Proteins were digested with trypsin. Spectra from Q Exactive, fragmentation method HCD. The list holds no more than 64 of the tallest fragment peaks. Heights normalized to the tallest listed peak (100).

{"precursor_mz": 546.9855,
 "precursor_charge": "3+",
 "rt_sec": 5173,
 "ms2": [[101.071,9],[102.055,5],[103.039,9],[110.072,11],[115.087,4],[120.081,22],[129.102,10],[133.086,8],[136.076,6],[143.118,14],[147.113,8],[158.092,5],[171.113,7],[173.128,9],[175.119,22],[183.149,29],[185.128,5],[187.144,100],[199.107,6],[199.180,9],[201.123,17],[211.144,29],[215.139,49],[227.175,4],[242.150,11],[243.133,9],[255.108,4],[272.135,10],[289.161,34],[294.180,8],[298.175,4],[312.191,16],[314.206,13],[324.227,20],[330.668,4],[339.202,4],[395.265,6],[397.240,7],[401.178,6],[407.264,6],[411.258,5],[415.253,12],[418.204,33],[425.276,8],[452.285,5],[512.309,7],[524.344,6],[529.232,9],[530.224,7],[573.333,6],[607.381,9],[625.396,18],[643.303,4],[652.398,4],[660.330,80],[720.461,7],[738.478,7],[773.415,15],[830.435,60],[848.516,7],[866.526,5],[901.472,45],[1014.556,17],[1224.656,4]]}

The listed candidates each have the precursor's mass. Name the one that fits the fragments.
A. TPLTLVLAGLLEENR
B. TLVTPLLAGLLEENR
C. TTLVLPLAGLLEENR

TLVTPLLAGLLEENR, choice B. b and y ions matched in the spectrum: 14 for A, 16 for B and 13 for C.

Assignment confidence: 0.99
Marked peaks: imm(E) at 102.06 | int GL-CO at 143.12 | y1-NH3 at 158.09 | int GL at 171.11 | int VT-CO at 173.13 | y1 at 175.12 | int PL-CO at 183.15 | int LA at 185.13 | a2 at 187.14 | int TP at 199.11 | int LL-CO at 199.18 | int VT at 201.12 | int PL at 211.14 | b2 at 215.14 | int LL at 227.18 | int LAG at 242.15 | int LE at 243.13 | y2-NH3 at 272.14 | y2 at 289.16 | int TPL-H2O at 294.18 | int VTP at 298.18 | int TPL at 312.19 | b3 at 314.21 | int PLL at 324.23 | y5^2 at 330.67 | int PLLA at 395.27 | b4-H2O at 397.24 | y3-NH3 at 401.18 | int LVTP at 411.26 | b4 at 415.25 | y3 at 418.20 | int TPLL at 425.28 | int PLLAG at 452.29 | b5 at 512.31 | y4-H2O at 529.23 | y4-NH3 at 530.22 | b6-H2O at 607.38 | b6 at 625.40 | y5-NH3 at 643.30 | y5 at 660.33 | b7-H2O at 720.46 | b7 at 738.48 | y6 at 773.42 | y7 at 830.44 | b9-H2O at 848.52 | b9 at 866.53 | y8 at 901.47 | y9 at 1014.56